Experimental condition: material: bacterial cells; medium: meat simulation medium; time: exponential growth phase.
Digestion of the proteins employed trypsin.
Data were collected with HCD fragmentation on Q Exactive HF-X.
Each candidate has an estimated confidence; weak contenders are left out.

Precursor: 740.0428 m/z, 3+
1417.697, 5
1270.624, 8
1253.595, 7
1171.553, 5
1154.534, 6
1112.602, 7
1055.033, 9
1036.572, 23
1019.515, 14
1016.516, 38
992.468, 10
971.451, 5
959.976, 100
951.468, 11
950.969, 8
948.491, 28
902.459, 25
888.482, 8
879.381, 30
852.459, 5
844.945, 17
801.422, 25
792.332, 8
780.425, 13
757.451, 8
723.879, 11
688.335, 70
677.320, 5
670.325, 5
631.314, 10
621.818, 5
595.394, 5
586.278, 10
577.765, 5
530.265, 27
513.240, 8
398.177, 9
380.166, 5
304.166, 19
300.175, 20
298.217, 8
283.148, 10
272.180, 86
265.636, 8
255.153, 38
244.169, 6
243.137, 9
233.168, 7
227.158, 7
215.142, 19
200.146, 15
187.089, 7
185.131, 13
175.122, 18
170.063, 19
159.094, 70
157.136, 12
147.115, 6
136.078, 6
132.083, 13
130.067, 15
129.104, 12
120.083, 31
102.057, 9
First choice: WLDDEINREVFLGTPEER
Conf.: firm, 99%
Alternatives: nothing close
Modifications: none; Calculated monoisotopic mass: 2217.0702 Da; Explained intensity: 65%; Protein match: Aminopeptidase (CKN69_01890, A0A2R7ZYV4); Location: 61-78; Measured neutral mass: 2217.107 Da
Matched peaks: 959.98 is y16^2, 272.18 is a2, 159.09 is imm(W), 688.34 is y6, 1016.52 is y17^2, 120.08 is imm(F), 948.49 is y8, 530.27 is y4, 902.46 is y15^2, 801.42 is y7, 300.18 is b2, 304.17 is y2, 175.12 is y1, 844.95 is y14^2, 780.43 is y13^2, 723.88 is y12^2, 951.47 is y16-NH3^2, 586.28 is b9^2, 631.31 is y5, 102.06 is imm(E), 265.64 is y4^2, 950.97 is y16-H2O^2, 1270.62 is b10, 513.24 is y4-NH3, 1253.60 is b10-NH3, 1154.53 is b9-NH3, 577.77 is b9-NH3^2, 1417.70 is b11, 670.33 is y6-H2O, 1171.55 is b9
Apparently also in the isolation window: ELGVDKVELELLSDDTENAK, charge 3, m/z 739.72; its peaks: 147.12 is y1, 243.14 is b2, 677.32 is y6, 879.38 is y8, 992.47 is y9, 1112.60 is b10